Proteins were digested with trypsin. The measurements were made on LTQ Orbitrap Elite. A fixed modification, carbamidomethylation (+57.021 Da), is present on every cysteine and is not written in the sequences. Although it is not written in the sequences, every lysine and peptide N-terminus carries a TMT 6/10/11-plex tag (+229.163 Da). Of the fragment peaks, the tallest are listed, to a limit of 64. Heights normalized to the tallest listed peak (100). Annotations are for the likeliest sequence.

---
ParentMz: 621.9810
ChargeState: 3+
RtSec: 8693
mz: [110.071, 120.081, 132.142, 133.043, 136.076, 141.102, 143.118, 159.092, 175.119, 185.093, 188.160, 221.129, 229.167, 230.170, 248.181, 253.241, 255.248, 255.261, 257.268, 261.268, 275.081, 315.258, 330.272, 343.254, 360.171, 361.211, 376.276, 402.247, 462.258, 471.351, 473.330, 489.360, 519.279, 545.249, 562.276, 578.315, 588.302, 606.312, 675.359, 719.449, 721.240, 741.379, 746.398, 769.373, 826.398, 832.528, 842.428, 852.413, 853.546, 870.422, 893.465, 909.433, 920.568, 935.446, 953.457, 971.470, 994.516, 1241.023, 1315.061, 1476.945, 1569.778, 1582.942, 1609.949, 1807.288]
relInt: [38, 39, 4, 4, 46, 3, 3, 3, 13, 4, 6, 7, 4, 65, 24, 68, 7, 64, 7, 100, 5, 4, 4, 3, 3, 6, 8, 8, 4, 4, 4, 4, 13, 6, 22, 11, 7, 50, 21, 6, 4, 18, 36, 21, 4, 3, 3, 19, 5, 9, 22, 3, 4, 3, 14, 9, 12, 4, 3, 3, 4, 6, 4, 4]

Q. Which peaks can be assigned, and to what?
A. y1 +R = 175.119, y4 +GGI = 402.247, y5 +C = 562.276, y6 +I = 675.359, y7 +A = 746.398, y8 +F = 893.465, y9 +T = 994.516, b1 +M = 361.211, b2 +T = 462.258, b3 +G = 519.279, b4 +S = 606.312, b5 +Y = 769.373, b6 +T = 870.422, b7 +T = 971.470, y5-NH3 = 545.249, b4-H2O = 588.302, b6-H2O = 852.413, b7-H2O = 953.457, a4 = 578.315, a5 = 741.379, a6 = 842.428, int CGG = 275.081, immonium F = 120.081, immonium C(cam) = 133.043, immonium Y = 136.076, intact tag = 230.170

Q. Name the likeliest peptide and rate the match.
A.
* MTGSYTTFAICGGIR (99%)

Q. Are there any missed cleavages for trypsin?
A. No missed sites.